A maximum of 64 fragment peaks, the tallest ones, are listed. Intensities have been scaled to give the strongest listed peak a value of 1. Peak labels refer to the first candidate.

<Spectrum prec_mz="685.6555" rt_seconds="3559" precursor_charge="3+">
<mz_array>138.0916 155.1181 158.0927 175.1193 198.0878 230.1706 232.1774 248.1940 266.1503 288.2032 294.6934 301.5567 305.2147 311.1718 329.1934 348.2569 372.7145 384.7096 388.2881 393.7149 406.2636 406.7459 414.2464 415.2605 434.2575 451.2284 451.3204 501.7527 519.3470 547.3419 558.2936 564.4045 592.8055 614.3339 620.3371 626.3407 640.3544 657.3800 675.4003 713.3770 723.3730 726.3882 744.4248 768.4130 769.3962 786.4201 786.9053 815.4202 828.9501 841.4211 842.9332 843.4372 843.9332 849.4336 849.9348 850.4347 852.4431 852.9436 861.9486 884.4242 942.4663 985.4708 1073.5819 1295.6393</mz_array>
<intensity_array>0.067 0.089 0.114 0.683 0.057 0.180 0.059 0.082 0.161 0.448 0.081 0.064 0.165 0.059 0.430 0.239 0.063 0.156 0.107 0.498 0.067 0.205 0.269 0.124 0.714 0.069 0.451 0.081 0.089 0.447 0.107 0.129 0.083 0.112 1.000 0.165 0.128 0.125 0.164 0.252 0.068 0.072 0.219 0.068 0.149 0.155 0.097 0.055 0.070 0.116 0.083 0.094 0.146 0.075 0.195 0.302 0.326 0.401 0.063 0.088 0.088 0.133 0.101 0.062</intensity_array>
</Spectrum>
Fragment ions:
b1	434.2575
y1	175.1193
y7-H3PO4^2+	393.7149
y2	288.2032
b2	547.3419
y6-H3PO4^2+	329.1934
y4-H3PO4	414.2464
b4-H3PO4	744.4248
cleaved tag	305.2147
b3	675.4003
y7-H3PO4	786.4201
y1-NH3	158.0927
y10-H3PO4^2+	558.2936
b7-H3PO4	1073.5819
a2	519.3470
y9-H3PO4^2+	501.7527
y8-H3PO4^2+	451.2284
a1	406.2636
Candidates:
- [TMTpro]-EIQS[Phospho]ITDESRGS[Phospho]IR [fairly confident, 90%]
- [TMTpro]-EIQS[Phospho]ITDES[Phospho]RGSIR [doubtful, 5%]
These differ only in where the modification sits.
Mods: a TMTpro tag on the N-terminus, phosphorylation on S4 and phosphorylation on S12; Molecular formula: C72[13C]7H138N22[15N]2O35P2; Calculated mass: 2053.9407 Da; Mass error: +1.9 ppm; Intensity explained: 41%; Bond coverage: 5 of 13; Protein match: Solute carrier family 12 member 5 (Slc12a5, Q91V14); Organism: Mus musculus

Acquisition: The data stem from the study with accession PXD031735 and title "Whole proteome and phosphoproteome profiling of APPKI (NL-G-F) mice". Biological source: Mus musculus. Conditions of this sample: material: brain. The proteins had been digested by trypsin. Recorded with HCD fragmentation (instrument: Q Exactive HF).